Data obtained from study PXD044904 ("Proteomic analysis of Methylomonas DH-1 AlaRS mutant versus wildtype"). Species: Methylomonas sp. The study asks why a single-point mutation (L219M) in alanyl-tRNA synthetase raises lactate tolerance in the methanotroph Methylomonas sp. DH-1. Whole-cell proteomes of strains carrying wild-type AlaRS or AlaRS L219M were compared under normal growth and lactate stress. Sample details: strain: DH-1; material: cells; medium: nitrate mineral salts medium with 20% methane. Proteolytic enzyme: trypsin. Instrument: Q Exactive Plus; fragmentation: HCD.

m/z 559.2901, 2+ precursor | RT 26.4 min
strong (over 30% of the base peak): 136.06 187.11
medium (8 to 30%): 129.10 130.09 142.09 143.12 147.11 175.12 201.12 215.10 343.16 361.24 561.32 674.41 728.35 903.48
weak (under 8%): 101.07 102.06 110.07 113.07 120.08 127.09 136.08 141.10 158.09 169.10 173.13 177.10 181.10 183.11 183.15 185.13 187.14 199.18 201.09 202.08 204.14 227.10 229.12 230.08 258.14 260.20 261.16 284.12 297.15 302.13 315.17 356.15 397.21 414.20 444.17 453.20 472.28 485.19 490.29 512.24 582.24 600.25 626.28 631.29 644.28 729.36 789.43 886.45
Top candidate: DVNDLAETIK (99%)
Calculated monoisotopic mass: 1116.5663 Da
Precursor error: -0.6 ppm
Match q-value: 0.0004
Stretches of unproven order: D1-V2
Matched peaks:
102.06  imm(E)
129.10  y1-H2O
130.09  y1-NH3
147.11  y1
185.13  int. LA
187.11  a2
201.09  int. AE
201.12  int. DL-CO
202.08  int. ND-CO
215.10  b2
229.12  int. DL
230.08  int. ND
260.20  y2
284.12  int. AET-H2O
302.13  int. AET
343.16  int. NDL
361.24  y3
414.20  int. NDLA
444.17  b4
472.28  y4-H2O
490.29  y4
561.32  y5
674.41  y6
789.43  y7
886.45  y8-NH3
903.48  y8